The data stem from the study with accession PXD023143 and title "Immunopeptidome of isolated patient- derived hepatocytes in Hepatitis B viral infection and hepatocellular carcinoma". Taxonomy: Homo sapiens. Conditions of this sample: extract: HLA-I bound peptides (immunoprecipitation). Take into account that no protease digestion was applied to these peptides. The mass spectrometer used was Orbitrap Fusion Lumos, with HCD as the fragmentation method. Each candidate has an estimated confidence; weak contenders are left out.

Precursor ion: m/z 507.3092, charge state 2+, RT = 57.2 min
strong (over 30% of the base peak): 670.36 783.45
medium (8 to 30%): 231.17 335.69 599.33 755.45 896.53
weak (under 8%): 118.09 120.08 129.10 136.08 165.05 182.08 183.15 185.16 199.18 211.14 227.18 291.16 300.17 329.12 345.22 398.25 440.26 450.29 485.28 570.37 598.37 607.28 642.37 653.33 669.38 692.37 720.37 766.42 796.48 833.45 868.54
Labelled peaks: 118.09: y1 +V | 231.17: y2 +L | 398.25: b3 +RLQ | 485.28: b4 +S | 599.33: b5 +N | 300.17: b5++ | 670.36: b6 +A | 335.69: b6++ | 783.45: b7 +L | 896.53: b8 +L | 291.16: b5-H2O++ | 653.33: b6-NH3 | 766.42: b7-NH3 | 440.26: b8-NH3++ | 642.37: a6 | 755.45: a7 | 868.54: a8 | 199.18: int. LL-CO | 227.18: int. LL
Peptide: RLQSNALLV, almost certain, 99%
PTMs: none; Molecular formula: C44H80N14O13; Monoisotopic mass: 1012.6029 Da; Error: +0.9 ppm; Matched intensity: 89%; Protein match: Sorting nexin-10 (SNX10, Q9Y5X0); Residues: 63-71; Observed mass: 1012.604 Da; Residues the ladder does not order: R1-Q3